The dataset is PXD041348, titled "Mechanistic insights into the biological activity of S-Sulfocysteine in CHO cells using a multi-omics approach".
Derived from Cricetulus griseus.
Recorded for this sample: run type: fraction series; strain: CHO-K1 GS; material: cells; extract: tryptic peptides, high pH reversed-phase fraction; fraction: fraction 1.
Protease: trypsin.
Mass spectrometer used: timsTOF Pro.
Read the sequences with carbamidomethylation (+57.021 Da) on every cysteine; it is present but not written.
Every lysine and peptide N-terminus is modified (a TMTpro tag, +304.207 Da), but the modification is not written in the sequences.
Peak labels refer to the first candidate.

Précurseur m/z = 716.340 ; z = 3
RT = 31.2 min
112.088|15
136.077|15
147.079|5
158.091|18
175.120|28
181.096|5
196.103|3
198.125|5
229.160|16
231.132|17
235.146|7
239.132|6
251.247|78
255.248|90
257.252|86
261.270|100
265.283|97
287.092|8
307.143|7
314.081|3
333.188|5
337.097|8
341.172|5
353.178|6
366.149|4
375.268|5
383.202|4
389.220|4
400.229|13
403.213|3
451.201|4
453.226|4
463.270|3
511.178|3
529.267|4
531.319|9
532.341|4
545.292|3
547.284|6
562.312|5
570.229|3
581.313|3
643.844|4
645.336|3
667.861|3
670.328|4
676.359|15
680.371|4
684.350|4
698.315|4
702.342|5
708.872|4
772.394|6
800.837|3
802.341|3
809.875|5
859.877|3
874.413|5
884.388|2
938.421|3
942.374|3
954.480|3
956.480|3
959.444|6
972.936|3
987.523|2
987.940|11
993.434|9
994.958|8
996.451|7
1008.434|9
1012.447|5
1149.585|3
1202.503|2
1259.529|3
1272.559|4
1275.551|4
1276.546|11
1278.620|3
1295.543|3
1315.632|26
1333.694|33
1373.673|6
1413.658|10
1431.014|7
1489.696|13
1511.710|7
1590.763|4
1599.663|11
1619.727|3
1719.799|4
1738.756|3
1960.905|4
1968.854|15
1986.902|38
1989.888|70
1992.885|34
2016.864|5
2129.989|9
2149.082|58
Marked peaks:
- 175.120: y1 +R
- 400.229: y3 +PQ
- 529.267: y4 +E
- 1599.663: y13
- 1489.696: b10
- 809.875: b11(2+) +E
- 158.091: y1-NH3
- 383.202: y3-NH3
- 1738.756: y14-NH3
- 531.319: b2-NH3
- 112.088: imm(R-NH3)
Top hit: SRPPQSCQEDEEPQR - 90%
Modifications: only the fixed ones | Molecular formula: C80[13C]7H140N26[15N]2O33S | Calculated monoisotopic mass: 2146.0034 Da | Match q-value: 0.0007 | Neutral mass: 2145.998 Da | Residues the ladder does not order: S1-R2, P3-D10, P13-Q14